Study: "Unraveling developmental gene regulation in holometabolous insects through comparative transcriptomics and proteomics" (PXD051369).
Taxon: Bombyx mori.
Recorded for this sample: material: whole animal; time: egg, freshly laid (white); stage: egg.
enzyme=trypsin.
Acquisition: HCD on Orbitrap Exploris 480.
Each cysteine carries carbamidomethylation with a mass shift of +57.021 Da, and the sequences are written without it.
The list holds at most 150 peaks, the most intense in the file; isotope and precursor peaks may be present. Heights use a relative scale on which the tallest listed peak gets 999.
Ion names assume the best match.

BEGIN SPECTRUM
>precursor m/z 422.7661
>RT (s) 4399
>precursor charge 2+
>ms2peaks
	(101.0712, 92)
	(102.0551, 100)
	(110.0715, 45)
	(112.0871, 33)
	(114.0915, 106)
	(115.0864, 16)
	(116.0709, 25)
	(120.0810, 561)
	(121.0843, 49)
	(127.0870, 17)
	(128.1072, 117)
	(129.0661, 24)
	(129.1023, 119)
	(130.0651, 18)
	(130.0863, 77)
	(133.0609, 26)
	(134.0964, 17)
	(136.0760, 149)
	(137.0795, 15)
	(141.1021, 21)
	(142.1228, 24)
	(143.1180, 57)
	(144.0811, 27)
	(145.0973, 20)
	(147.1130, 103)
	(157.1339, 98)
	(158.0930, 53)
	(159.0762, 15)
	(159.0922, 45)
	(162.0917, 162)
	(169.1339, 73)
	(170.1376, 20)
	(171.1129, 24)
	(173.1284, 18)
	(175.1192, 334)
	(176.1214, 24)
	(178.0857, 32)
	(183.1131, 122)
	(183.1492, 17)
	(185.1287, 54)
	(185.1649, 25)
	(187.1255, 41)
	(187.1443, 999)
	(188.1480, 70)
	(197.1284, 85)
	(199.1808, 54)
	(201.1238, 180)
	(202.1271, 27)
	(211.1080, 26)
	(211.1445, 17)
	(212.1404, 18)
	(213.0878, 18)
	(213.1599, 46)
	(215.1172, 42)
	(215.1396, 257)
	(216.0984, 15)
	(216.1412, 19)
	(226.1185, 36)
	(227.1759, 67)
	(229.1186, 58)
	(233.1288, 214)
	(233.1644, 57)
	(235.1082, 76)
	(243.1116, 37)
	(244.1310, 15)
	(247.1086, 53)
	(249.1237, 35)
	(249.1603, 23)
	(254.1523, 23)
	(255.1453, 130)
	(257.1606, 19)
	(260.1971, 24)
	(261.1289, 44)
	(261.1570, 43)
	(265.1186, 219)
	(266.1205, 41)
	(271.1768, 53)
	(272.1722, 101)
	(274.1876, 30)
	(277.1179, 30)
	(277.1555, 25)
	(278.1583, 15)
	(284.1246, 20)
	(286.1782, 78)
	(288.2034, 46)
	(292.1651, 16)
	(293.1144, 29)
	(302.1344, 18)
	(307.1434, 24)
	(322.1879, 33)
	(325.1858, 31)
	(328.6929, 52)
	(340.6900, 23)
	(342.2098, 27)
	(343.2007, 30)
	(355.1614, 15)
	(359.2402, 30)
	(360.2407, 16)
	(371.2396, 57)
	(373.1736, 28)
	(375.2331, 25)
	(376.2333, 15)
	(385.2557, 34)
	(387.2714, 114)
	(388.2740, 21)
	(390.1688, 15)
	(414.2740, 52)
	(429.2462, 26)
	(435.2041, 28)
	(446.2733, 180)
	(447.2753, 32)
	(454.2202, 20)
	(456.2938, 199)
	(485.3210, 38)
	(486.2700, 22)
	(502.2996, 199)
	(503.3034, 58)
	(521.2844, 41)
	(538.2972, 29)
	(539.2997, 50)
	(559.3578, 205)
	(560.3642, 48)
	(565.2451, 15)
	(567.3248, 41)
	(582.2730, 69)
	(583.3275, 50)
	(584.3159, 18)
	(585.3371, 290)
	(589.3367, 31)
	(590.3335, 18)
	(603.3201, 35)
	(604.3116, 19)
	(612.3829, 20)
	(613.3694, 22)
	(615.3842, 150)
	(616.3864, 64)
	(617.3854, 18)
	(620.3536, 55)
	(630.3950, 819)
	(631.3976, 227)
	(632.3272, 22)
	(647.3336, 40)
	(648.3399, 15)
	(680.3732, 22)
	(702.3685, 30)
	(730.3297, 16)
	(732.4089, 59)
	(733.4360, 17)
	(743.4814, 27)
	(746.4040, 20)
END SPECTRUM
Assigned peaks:
y1	175.12
y2	288.20
y3	359.24
y4	446.27
y5	559.36
y6	630.40
y7	743.48
b2	215.14
b3	286.18
y1-NH3	158.09
y2-NH3	271.18
y4-NH3	429.25
y6-H2O	612.38
y6-NH3	613.37
b2-H2O	197.13
a2	187.14
internal ALSA	343.20
imm(R-NH3)	112.09
y1 M+1	176.12
a2 M+1	188.15
b2 M+1	216.14
y3 M+1	360.24
y4 M+1	447.28
y5 M+1	560.36
y6 M+1	631.40
Top candidate: TLALSALR
Confidence: 99%
Formula: C37H69N11O11; Calculated monoisotopic mass: 843.5178 Da; Precursor mass error: -0.2 ppm; Matched intensity: 35%; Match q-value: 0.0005; Observed mass: 843.518 Da; Stretches of unproven order: none